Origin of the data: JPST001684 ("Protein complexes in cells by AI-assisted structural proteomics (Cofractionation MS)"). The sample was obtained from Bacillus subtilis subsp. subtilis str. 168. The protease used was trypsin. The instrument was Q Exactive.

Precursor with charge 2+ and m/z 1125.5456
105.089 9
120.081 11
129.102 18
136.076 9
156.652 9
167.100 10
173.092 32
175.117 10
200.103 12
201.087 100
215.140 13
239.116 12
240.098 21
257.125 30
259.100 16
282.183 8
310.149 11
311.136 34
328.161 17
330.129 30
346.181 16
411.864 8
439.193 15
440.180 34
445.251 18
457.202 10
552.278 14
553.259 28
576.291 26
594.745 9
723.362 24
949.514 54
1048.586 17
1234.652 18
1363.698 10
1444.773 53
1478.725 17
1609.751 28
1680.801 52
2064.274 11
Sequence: QQAEIAMDEADVIIFMVNGR, probability 0.99
Modified residues: none | Mass error: -2.4 ppm | Matched intensity: 77% | Backbone bonds with an ion: 15 of 19 | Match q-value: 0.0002 | Protein match: GTPase Der (der, P50743) | Position in protein: 74-93 | Measured neutral mass: 2249.077 Da | Residues the ladder does not order: A10-D11, N18-G19
Ion assignments: [(201.087, "int(AE)"), (949.514, "y8"), (1680.801, "y15"), (311.136, "b3-NH3"), (440.180, "b4-NH3"), (173.092, "int(AE-CO)"), (257.125, "b2"), (1609.751, "y14"), (553.259, "b5-NH3"), (576.291, "y5"), (723.362, "y6"), (240.098, "b2-NH3"), (445.251, "y4"), (1234.652, "y11"), (1478.725, "y13"), (1048.586, "y9"), (328.161, "b3"), (346.181, "y3"), (439.193, "b4-H2O"), (552.278, "b5-H2O"), (239.116, "b2-H2O"), (200.103, "int(QA)"), (310.149, "b3-H2O"), (120.081, "immonium F"), (1363.698, "y12"), (457.202, "b4"), (175.117, "y1")]